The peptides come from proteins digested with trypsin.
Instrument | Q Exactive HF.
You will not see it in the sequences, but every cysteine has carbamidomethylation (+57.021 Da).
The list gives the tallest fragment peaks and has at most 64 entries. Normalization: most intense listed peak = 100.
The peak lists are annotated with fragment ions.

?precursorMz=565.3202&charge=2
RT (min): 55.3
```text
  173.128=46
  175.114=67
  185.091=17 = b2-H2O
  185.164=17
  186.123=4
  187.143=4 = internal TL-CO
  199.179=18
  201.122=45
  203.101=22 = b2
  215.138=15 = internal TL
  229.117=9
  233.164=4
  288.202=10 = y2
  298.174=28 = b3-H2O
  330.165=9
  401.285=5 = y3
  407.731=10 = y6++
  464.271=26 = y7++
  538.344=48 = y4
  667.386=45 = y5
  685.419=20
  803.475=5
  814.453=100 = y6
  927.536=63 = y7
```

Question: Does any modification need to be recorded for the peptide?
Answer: No, none to report.

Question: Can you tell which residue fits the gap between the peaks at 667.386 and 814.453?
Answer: The gap amounts to 147.067; the matching residue is phenylalanine (F) at residue mass 147.068.

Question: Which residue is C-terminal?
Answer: Arginine (R)

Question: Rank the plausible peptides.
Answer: TTLFEHLLR [high]

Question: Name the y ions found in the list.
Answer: y2, y3, y4, y5, y6 and y7.

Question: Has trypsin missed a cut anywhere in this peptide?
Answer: There are none.

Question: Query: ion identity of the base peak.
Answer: m/z 814.453 is labelled y6, which refers to the last 6 residues (FEHLLR), charge 1+.

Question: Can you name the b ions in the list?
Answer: b2.